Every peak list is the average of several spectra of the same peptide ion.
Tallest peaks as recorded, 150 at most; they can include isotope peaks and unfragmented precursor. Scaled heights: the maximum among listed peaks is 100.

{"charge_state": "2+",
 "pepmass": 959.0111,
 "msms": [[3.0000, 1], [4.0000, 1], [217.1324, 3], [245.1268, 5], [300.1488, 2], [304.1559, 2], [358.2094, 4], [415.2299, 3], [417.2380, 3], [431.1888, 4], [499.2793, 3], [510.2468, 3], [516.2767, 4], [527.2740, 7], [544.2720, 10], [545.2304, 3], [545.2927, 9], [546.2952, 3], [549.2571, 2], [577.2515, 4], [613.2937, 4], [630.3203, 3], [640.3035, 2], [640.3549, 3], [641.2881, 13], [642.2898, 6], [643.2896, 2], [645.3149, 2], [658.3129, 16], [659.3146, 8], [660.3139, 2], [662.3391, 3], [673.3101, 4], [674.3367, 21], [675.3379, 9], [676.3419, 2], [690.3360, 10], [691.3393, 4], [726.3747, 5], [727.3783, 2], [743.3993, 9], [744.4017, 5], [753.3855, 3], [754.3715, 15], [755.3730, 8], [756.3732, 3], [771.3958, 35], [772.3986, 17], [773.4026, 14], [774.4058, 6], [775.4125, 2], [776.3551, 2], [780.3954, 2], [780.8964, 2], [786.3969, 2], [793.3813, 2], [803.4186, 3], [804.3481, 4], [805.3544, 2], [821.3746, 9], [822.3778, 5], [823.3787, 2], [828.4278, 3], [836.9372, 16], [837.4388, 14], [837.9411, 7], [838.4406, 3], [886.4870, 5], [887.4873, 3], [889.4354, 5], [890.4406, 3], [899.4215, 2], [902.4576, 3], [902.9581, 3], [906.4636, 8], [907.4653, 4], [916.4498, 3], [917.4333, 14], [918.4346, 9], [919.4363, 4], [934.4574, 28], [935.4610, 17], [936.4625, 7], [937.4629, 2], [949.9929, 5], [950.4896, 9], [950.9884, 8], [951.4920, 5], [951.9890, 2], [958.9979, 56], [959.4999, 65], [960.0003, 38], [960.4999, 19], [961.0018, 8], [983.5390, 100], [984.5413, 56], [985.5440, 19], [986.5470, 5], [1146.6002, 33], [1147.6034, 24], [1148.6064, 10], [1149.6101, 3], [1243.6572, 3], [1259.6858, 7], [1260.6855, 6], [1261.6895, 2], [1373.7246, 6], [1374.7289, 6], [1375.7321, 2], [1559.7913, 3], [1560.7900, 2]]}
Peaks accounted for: 983.5390 y8, 959.4999 precursor++ M+1, 958.9979 precursor++, 984.5413 y8 M+1, 960.0003 precursor++ M+2, 771.3958 b7, 1146.6002 y9, 934.4574 b8, 1147.6034 y9 M+1, 674.3367 y5, 985.5440 y8 M+2, 960.4999 precursor++ M+3, 935.4610 b8 M+1, 772.3986 b7 M+1, 658.3129 b6, 836.9372 y14++, 754.3715 b7-NH3, 837.4388 y14++ M+1, 917.4333 b8-NH3, 773.4026 b7 M+2, 641.2881 b6-NH3, 544.2720 b5, 1148.6064 y9 M+2, 950.4896 precursor-NH3++, 743.3993 a7, 545.2927 y4, 918.4346 b8-NH3 M+1, 675.3379 y5 M+1, 950.9884 precursor-NH3++ M+1, 906.4636 a8, 659.3146 b6 M+1, 755.3730 b7-NH3 M+1, 837.9411 y14++ M+2, 936.4625 b8 M+2, 1259.6858 y10, 1373.7246 y11, 774.4058 b7 M+3, 642.2898 b6-NH3 M+1, 1374.7289 y11 M+1, 1260.6855 y10 M+1, 986.5470 y8 M+3, 245.1268 b2, 744.4017 a7 M+1, 886.4870 y7, 949.9929 precursor-H2O++, 951.4920 precursor-NH3++ M+2, 907.4653 a8 M+1, 358.2094 b3, 431.1888 MLGE internal, 516.2767 a5, 919.4363 b8-NH3 M+2, 753.3855 b7-H2O, 902.4576 y15++, 916.4498 b8-H2O, 630.3203 a6, 217.1324 a2, 902.9581 y15++ M+1, 546.2952 y4 M+1, 417.2380 y3, 828.4278 y14-NH3++, 415.2299 b4, 1559.7913 y13, 756.3732 b7-NH3 M+2, 1243.6572 b11, 887.4873 y7 M+1, 838.4406 y14++ M+3, 1149.6101 y9 M+3, 1560.7900 y13 M+1, 660.3139 b6 M+2, 300.1488 LGE internal, 676.3419 y5 M+2, 780.3954 y13++, 937.4629 b8 M+3, 1261.6895 y10 M+2, 643.2896 b6-NH3 M+2, 1375.7321 y11 M+2, 640.3035 b6-H2O, 304.1559 y2, 780.8964 y13++ M+1, 951.9890 precursor-NH3++ M+3
Possible peptides:
  LMLGENLYPLVEQLER - confident
Calculated monoisotopic mass: 1916.0077 Da; Residues whose order the peaks leave open: L10-V11, E15-R16

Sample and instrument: Sample species: Zea mays. The fragmentation method was CID.